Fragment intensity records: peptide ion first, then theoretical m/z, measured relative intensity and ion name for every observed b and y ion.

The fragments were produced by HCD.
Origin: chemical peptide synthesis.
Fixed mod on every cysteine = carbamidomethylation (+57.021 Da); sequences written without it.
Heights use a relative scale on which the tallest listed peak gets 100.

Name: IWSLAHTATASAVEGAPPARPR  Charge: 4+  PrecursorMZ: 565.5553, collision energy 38
1. 175.119 (52.25) [y1]
2. 272.172 (79.69) [y2]
3. 298.685 (12.57) [y5^2]
4. 300.171 (29.47) [b2]
5. 347.211 (84.03) [y6^2]
6. 387.203 (5.49) [b3]
7. 411.241 (73.88) [y8^2]
8. 475.762 (64.50) [y9^2]
9. 525.296 (37.33) [y10^2]
10. 560.815 (23.94) [y11^2]
11. 563.632 (23.91) [y17^3]
12. 587.311 (8.26) [y18^3]
13. 596.363 (27.71) [y5]
14. 604.331 (36.79) [y12^2]
15. 639.849 (24.40) [y13^2]
16. 654.017 (12.02) [y20^3]
17. 690.373 (49.34) [y14^2]
18. 693.415 (62.84) [y6]
19. 708.383 (7.67) [b6]
20. 725.892 (83.89) [y15^2]
21. 776.416 (100.00) [y16^2]
22. 821.474 (21.69) [y8]
23. 844.945 (33.33) [y17^2]
24. 880.464 (31.15) [y18^2]
25. 880.468 (31.15) [b8]
26. 880.952 (27.20) [b18^2]
27. 950.517 (16.32) [y9]
28. 980.522 (8.89) [y20^2]

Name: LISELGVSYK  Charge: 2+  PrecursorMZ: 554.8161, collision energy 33
1. 147.113 (6.35) [y1]
2. 227.175 (19.29) [b2]
3. 277.153 (0.50) [y5^2]
4. 310.176 (5.21) [y2]
5. 314.207 (3.03) [b3]
6. 397.208 (19.02) [y3]
7. 398.216 (2.06) [y7^2]
8. 443.250 (2.10) [b4]
9. 496.277 (4.22) [y4]
10. 498.274 (1.92) [y9^2]
11. 553.298 (16.71) [y5]
12. 666.382 (14.03) [y6]
13. 795.425 (7.71) [y7]
14. 882.457 (100.00) [y8]
15. 995.541 (8.16) [y9]

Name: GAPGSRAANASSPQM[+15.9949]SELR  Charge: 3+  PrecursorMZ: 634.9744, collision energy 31
1. 129.066 (16.81) [b2]
2. 175.119 (7.28) [y1]
3. 226.119 (8.32) [b3]
4. 288.203 (8.59) [y2]
5. 427.217 (6.49) [b10^2]
6. 438.716 (100.00) [y7^2]
7. 482.232 (15.23) [y8^2]
8. 504.278 (8.21) [y4]
9. 626.805 (14.55) [b14^2]
10. 651.313 (12.26) [y5]
11. 779.372 (9.11) [y6]
12. 782.390 (4.27) [b9]
13. 853.427 (29.81) [b10]
14. 876.424 (42.87) [y7]
15. 887.929 (6.51) [y17^2]
16. 940.460 (8.48) [b11]
17. 963.456 (9.19) [y8]
18. 1027.492 (18.20) [b12]

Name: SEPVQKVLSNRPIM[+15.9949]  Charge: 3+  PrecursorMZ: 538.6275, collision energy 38
1. 166.053 (100.00) [y1]
2. 217.082 (67.97) [b2]
3. 279.137 (12.74) [y2]
4. 376.190 (16.49) [y3]
5. 473.263 (2.67) [y8^2]
6. 532.291 (10.38) [y4]
7. 537.310 (16.21) [y9^2]
8. 601.340 (11.07) [y10^2]
9. 646.334 (20.90) [y5]
10. 650.874 (13.84) [y11^2]
11. 699.400 (21.35) [y12^2]
12. 733.366 (83.79) [y6]
13. 768.425 (3.25) [b7]
14. 846.450 (80.76) [y7]
15. 881.509 (36.11) [b8]
16. 945.519 (49.88) [y8]
17. 1073.614 (22.20) [y9]
18. 1201.672 (8.77) [y10]

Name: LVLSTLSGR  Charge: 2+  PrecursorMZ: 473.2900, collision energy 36
1. 175.119 (7.97) [y1]
2. 213.160 (36.99) [b2]
3. 232.140 (3.27) [y2]
4. 267.156 (0.24) [y5^2]
5. 319.172 (9.53) [y3]
6. 326.244 (1.59) [b3]
7. 413.276 (0.23) [b4]
8. 432.257 (12.74) [y4]
9. 533.304 (23.82) [y5]
10. 620.336 (61.67) [y6]
11. 733.420 (100.00) [y7]
12. 832.489 (10.01) [y8]

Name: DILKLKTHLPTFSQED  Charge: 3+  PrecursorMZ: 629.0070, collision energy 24
1. 134.045 (23.05) [y1]
2. 229.118 (5.46) [b2]
3. 263.087 (18.49) [y2]
4. 342.202 (1.69) [b3]
5. 391.146 (2.56) [y3]
6. 470.297 (1.73) [b4]
7. 475.295 (2.03) [b8^2]
8. 478.178 (3.40) [y4]
9. 531.837 (14.94) [b9^2]
10. 580.364 (1.35) [b10^2]
11. 583.381 (1.50) [b5]
12. 625.246 (0.92) [y5]
13. 630.887 (9.56) [b11^2]
14. 704.422 (39.58) [b12^2]
15. 747.938 (41.89) [b13^2]
16. 772.409 (0.73) [y13^2]
17. 811.967 (100.00) [b14^2]
18. 823.347 (3.41) [y7]
19. 828.951 (2.66) [y14^2]
20. 876.488 (29.79) [b15^2]
21. 1062.667 (2.51) [b9]

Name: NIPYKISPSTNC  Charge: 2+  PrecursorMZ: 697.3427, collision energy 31
1. 179.048 (21.45) [y1]
2. 228.134 (18.49) [b2]
3. 293.091 (13.70) [y2]
4. 394.139 (11.40) [y3]
5. 578.224 (43.82) [y5]
6. 583.779 (30.98) [y10^2]
7. 665.256 (22.50) [y6]
8. 1069.498 (15.20) [y9]
9. 1166.551 (100.00) [y10]

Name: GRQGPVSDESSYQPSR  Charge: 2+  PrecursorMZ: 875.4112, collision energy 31
1. 175.119 (34.79) [y1]
2. 214.130 (24.29) [b2]
3. 359.204 (48.58) [y3]
4. 399.199 (8.58) [b8^2]
5. 399.210 (8.58) [b4]
6. 487.262 (8.17) [y4]
7. 595.331 (11.78) [b6]
8. 650.326 (9.91) [y5]
9. 676.310 (8.49) [y12^2]
10. 704.821 (5.00) [y13^2]
11. 737.358 (10.52) [y6]
12. 797.390 (100.00) [b8]
13. 824.390 (44.75) [y7]
14. 846.900 (6.80) [y15^2]
15. 926.433 (24.83) [b9]
16. 953.432 (100.00) [y8]
17. 1013.465 (9.64) [b10]
18. 1068.459 (18.31) [y9]
19. 1100.497 (19.56) [b11]
20. 1155.491 (42.90) [y10]
21. 1254.560 (7.95) [y11]
22. 1263.560 (16.17) [b12]
23. 1351.612 (20.64) [y12]
24. 1391.619 (60.99) [b13]
25. 1408.634 (38.40) [y13]
26. 1536.693 (23.16) [y14]
27. 1575.703 (11.82) [b15]